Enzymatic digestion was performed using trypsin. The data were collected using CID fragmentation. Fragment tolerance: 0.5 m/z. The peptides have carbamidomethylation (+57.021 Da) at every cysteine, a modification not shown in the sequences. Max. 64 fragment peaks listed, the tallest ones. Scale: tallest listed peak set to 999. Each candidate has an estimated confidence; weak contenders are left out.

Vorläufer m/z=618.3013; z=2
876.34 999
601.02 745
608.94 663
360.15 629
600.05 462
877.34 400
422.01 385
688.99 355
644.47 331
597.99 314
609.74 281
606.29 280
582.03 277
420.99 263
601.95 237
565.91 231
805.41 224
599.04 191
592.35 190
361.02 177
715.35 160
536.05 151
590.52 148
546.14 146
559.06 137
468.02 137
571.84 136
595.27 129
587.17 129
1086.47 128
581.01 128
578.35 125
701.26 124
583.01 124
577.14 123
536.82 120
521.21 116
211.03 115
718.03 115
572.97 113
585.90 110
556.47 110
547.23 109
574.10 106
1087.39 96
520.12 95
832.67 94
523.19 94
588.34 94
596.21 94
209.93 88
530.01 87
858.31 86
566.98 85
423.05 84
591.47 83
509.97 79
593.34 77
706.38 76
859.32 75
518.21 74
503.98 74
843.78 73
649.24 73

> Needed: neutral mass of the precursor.
M = (m/z − 1.00728) × 2 = 1234.588 Da.

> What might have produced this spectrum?
EVEYAGGGIPLM (confidence 99%)

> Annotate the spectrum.
360.15: y3+; 587.17: y6+; 644.47: y7+; 715.35: y8+; 521.21: b4+; 592.35: b5+; 649.24: b6+; 706.38: b7+; 876.34: b9+; 1086.47: b11+; 211.03: b2-H2O+; 858.31: b9-H2O+; 608.94: parent-H2O++; 361.02: y3+ M+1; 593.34: b5+ M+1; 877.34: b9+ M+1; 1087.39: b11+ M+1